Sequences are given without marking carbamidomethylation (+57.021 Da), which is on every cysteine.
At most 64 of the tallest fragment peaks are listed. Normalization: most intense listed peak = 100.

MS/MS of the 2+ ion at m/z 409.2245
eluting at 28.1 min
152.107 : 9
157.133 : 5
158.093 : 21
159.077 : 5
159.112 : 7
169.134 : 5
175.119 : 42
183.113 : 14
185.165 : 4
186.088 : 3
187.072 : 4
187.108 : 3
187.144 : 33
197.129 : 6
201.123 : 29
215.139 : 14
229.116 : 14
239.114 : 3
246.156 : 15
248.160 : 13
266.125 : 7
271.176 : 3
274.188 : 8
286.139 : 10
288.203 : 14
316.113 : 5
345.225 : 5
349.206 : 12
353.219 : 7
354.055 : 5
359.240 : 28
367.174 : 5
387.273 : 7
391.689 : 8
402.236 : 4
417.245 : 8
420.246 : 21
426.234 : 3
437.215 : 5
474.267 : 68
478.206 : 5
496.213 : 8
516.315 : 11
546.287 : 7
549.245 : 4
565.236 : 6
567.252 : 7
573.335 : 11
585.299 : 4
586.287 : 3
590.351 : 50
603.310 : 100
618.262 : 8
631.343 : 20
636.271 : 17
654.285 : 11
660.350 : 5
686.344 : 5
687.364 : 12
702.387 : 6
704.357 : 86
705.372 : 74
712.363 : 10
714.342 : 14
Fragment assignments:
  175.119 y(1)
  288.203 y(2)
  345.225 y(3)
  474.267 y(4)
  603.310 y(5)
  704.357 y(6)
  215.139 b(2)
  158.093 y(1)-NH3
  271.176 y(2)-NH3
  585.299 y(5)-H2O
  586.287 y(5)-NH3
  686.344 y(6)-H2O
  197.129 b(2)-H2O
  187.144 a(2)
  159.077 internal EG-CO
  187.072 internal EG
  316.113 internal EEG
Suggested sequence: ITEEGLR
Chance of being right: 55%
Alternatives: LTGEELR 40%
Another sequence also explains some of the peaks.
Observed mass: 816.434 Da
Probable co-eluting peptide: LDGIATTK/2 at m/z 409.74, with y(2) 248.160, b(3) 286.139, y(3) 349.206, y(4) 420.246, y(6) 590.351

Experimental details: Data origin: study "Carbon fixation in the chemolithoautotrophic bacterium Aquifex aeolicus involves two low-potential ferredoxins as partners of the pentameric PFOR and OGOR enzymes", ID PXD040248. Origin (species): Aquifex aeolicus. Experimental condition: strain: VF5; material: cells; medium: SME mineral medium with thiosulfate under H2/CO2; time: late exponential phase; extract: total protein extract (5% SDS), S-Trap digestion. Peptides were produced with trypsin as the protease. Precursors were fragmented using HCD; instrument: Q Exactive.